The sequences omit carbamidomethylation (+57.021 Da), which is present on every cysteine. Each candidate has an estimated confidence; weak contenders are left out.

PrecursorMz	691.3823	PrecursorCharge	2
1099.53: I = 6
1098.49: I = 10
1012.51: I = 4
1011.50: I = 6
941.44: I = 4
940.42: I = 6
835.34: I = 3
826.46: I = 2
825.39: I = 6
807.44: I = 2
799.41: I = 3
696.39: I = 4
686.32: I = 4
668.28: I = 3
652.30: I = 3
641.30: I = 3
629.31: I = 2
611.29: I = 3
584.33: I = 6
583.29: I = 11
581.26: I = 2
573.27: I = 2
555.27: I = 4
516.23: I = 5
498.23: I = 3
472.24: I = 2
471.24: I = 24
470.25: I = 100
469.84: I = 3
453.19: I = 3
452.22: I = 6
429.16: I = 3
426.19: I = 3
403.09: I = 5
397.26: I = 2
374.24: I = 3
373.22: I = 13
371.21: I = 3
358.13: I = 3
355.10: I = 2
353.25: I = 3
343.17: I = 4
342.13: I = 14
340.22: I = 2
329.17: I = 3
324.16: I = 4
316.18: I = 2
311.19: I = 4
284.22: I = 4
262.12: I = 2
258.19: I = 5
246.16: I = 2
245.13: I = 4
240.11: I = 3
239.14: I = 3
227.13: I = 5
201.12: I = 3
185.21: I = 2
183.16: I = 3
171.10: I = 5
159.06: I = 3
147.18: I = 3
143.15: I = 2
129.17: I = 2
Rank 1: LGLSADEILPPEK
ID confidence: 99%
Competing matches: none close
PTMs: none
Theoretical neutral mass: 1380.7500 Da
Precursor error: +0.0 ppm
Organism: Trichodesmium erythraeum
Observed mass: 1380.750 Da
Stretches of unproven order: L1-G2, P11-E12
What each peak is: 129.17 = y1-H2O; 143.15 = a2; 147.18 = y1; 171.10 = b2; 258.19 = y2-H2O; 284.22 = b3; 353.25 = b4-H2O; 371.21 = b4; 373.22 = y3; 374.24 = y3 iso1; 452.22 = y4-H2O; 470.25 = y4; 471.24 = y4 iso1; 583.29 = y5; 668.28 = b7-H2O; 686.32 = b7; 696.39 = y6; 799.41 = b8; 807.44 = y7-H2O; 825.39 = y7; 826.46 = y7 iso1; 940.42 = y8; 941.44 = y8 iso1; 1011.50 = y9; 1012.51 = y9 iso1; 1098.49 = y10; 1099.53 = y10 iso1

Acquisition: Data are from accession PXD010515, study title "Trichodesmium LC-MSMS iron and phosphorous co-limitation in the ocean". Biological source: Trichodesmium erythraeum IMS101. Sample conditions: strain: IMS101. enzyme=trypsin. Measured on Orbitrap Fusion. Fragment masses are of low resolution, good to about 0.5 m/z.